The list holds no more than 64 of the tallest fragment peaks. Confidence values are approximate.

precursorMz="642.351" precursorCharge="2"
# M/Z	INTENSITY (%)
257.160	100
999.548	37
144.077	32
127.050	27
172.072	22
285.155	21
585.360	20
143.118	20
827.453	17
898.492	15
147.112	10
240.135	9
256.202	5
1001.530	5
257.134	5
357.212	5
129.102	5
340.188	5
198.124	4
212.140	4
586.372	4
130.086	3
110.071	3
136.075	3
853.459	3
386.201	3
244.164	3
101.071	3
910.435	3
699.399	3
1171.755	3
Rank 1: (+57.02)-NITAGANPIEVK
Conf.: 0.85
PTMs: carbamidomethylation on the N-terminus; Elemental formula: C55H94N16O19; Calculated mass: 1282.6881 Da; Matched intensity: 74%; Backbone bonds with an ion: 7 of 11; Source protein: Chaperonin GroEL (groEL, P42383); Position in protein: 105-116; Protein's organism: Helicobacter pylori; Observed mass: 1282.687 Da; Order taken from the database: G5-A6, P8-V11
Fragment matches:
ion	m/z
y1-H2O	129.102
y1-NH3	130.086
a1	144.077
y1	147.112
b1	172.072
a2	257.160
b2	285.155
internal PIE	340.188
y3-H2O	357.212
b3	386.201
y5	585.360
y6	699.399
y8	827.453
y9	898.492
y10	999.548

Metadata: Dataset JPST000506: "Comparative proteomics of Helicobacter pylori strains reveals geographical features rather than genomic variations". Recorded for this sample: organism: Helicobacter pylori. Digest: trypsin.